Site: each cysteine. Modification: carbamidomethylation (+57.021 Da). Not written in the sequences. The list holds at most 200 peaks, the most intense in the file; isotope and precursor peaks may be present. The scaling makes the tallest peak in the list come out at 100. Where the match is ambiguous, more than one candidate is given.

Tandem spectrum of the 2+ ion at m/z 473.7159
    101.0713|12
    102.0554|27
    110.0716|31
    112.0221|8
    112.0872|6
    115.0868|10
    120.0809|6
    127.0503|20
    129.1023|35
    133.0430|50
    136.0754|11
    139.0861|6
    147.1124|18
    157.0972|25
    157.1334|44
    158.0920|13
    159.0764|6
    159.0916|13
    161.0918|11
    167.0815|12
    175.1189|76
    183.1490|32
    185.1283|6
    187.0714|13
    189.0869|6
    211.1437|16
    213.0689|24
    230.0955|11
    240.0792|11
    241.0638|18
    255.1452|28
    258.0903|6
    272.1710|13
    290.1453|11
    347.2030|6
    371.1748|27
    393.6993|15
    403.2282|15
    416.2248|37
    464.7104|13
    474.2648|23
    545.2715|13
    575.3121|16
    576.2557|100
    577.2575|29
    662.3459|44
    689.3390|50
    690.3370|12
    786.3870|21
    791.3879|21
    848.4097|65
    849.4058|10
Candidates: {"CPICGSPR": "99%"}
Modified residues: only the fixed ones
Formula: C37H63N13O12S2
Calculated monoisotopic mass: 945.4161 Da
Cleavages seen: 6 of 7
Taxon: Synechococcus elongatus
Observed mass: 945.417 Da
Peak labels: y5 576.2557, y1 175.1189, a1 133.0430, y6 689.3390, y4 416.2248, int PI-CO 183.1490, y5 iso1 577.2575, y2-NH3 255.1452, b3 371.1748, y7 786.3870, int PI 211.1437, y7 2+ 393.6993, prec-H2O 2+ 464.7104, y2 272.1710, y1-NH3 158.0920, y6 iso1 690.3370, b2-H2O 240.0792, a2 230.0955, immonium R-NH3 112.0872, b2 258.0903
Probable co-eluting peptide: VGESTAIDR, 2+, precursor 474.24. Ions: b2 157.0972, y2 290.1453, y3 403.2282, y4 474.2648, y5 575.3121, y6 662.3459, y7 791.3879, y8 848.4097

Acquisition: Taxonomy: Synechococcus elongatus PCC 7942 = FACHB-805. Isolated thylakoid membranes digested in-solution with trypsin (Rapigest, ammonium bicarbonate), C18 StageTip desalting; nanoLC-MS/MS on a Q Exactive in data-dependent top-10 mode; label-free quantification in Progenesis QI. Proteolysis: trypsin. Instrument for these spectra: Q Exactive.